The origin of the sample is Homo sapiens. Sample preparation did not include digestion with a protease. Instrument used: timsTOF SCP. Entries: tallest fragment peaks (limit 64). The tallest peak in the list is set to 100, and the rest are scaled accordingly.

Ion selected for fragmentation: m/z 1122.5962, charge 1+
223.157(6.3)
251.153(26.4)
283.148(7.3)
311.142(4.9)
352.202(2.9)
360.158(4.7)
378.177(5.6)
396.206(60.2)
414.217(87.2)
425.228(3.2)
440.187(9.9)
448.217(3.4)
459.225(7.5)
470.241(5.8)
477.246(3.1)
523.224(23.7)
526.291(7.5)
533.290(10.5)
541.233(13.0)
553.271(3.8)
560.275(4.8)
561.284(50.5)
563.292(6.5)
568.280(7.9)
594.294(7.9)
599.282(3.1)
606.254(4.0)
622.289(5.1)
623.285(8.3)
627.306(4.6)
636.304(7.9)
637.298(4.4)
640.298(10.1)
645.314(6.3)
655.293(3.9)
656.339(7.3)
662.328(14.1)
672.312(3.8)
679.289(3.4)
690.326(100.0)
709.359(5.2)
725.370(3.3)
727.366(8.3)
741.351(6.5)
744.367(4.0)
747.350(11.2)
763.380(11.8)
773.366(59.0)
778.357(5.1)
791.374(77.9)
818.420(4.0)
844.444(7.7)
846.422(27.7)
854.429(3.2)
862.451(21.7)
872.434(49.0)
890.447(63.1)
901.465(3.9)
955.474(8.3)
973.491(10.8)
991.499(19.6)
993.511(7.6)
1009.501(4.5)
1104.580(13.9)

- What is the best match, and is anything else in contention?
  {"HLYFETVTI": "confident"}

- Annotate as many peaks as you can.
  a2+ at 223.157, b2+ at 251.153, YF-CO internal at 283.148, YF internal at 311.142, b3+ at 414.217, YFE internal at 440.187, a4+ at 533.290, YFET internal at 541.233, LYFE internal at 553.271, b4+ at 561.284, a5+ at 662.328, b5-H2O+ at 672.312, b5+ at 690.326, y6+ at 709.359, a6+ at 763.380, b6-H2O+ at 773.366, b6+ at 791.374, y7-H2O+ at 854.429, a7+ at 862.451, y7+ at 872.434, b7+ at 890.447, b8-H2O+ at 973.491, b8+ at 991.499, parent-H2O+ at 1104.580

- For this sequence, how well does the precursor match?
  The computed m/z is 1122.5830; the error is therefore +11.8 ppm.